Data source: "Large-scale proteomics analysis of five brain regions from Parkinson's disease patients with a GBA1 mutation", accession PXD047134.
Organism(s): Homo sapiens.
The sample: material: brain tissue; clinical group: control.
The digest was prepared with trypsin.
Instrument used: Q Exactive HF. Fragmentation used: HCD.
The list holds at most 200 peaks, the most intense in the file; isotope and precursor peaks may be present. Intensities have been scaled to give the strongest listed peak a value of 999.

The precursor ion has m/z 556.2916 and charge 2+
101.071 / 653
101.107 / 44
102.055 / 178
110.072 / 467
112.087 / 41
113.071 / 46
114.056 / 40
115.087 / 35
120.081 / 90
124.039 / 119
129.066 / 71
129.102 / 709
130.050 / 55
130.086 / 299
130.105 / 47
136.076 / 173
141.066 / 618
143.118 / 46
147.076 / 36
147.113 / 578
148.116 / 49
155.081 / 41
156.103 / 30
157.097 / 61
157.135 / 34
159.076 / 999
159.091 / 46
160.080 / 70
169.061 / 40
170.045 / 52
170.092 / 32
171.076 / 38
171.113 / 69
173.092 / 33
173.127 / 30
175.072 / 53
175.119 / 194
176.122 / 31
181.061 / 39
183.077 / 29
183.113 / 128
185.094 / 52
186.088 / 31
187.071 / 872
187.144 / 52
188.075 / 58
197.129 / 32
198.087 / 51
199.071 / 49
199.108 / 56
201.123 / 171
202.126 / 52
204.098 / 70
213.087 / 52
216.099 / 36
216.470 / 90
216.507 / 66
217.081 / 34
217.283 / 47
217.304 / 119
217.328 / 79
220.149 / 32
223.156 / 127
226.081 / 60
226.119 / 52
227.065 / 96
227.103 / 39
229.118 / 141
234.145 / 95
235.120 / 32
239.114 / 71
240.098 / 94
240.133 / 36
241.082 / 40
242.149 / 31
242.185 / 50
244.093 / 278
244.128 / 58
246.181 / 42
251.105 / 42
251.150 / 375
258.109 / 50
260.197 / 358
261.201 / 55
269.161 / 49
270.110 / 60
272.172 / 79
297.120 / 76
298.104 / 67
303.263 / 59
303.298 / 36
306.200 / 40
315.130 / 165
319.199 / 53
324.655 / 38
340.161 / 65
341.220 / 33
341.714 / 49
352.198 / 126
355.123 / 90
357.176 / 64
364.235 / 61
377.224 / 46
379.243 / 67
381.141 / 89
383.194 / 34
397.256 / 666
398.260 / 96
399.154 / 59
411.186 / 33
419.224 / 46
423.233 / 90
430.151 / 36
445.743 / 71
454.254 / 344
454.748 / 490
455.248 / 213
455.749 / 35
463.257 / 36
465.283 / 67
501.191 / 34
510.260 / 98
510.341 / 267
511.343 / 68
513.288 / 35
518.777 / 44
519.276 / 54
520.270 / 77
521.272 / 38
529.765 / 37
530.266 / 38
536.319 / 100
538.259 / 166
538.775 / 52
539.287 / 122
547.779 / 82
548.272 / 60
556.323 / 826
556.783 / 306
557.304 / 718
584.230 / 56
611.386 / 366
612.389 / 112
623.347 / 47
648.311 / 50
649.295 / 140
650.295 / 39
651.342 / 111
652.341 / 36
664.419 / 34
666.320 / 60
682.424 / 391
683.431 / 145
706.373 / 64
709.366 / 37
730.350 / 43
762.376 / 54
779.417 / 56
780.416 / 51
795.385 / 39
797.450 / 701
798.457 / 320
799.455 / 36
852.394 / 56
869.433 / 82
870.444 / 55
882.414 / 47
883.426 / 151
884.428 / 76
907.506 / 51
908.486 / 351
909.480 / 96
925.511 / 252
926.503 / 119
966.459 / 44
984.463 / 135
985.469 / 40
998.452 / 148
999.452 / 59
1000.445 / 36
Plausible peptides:
* GEQDATIHLK, 99%
Modified residues: none
Chemical formula: C47H78N14O17
Theoretical neutral mass: 1110.5669 Da
Intensity explained: 56%
Bond coverage: 8 of 9
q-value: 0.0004
Species: Homo sapiens
Neutral mass: 1110.569 Da
Specificity: one end was not made by the enzyme
Fragment ions: a2 159.076 | b2 187.071 | y1-H2O 129.102 | y7 797.450 | y3 397.256 | Q immonium 101.071 | y1 147.113 | y8-NH3++ 454.748 | H immonium 110.072 | y6 682.424 | int. IH 251.150 | y5 611.386 | y2 260.197 | y8-NH3 908.486 | y8-H2O++ 454.254 | y7 iso1 798.457 | y1-NH3 130.086 | int. QD 244.093 | y4 510.341 | y8 925.511 | y8-NH3++ iso1 455.248 | E immonium 102.055 | b3 315.130 | y6 iso1 683.431 | int. IH-CO 223.156 | int. TIH 352.198 | y5 iso1 612.389 | y3 iso1 398.260 | int. EQ-H2O 240.098 | int. ATIH 423.233 | precursor-NH3++ 547.779 | b3-H2O 297.120 | a2 iso1 160.080 | y4 iso1 511.343 | int. TIHL 465.283 | b3-NH3 298.104 | y3-H2O 379.243 | int. IHL 364.235 | b2 iso1 188.075 | b6-H2O 584.230 | y2 iso1 261.201 | y9-H2O++ iso1 519.276 | y8-H2O 907.506 | y2-H2O 242.185 | int. EQ 258.109 | y6++ 341.714 | y1 iso1 148.116 | y1-H2O iso1 130.105 | y9-H2O++ 518.777 | K immonium 101.107 | int. AT-H2O 155.081 | y5++ 306.200 | b2-H2O 169.061 | int. QD-CO 216.099 | y7 iso2 799.455 | y8++ 463.257 | y8-NH3++ iso2 455.749 | b5 501.191 | y6-H2O 664.419 | int. AT 173.092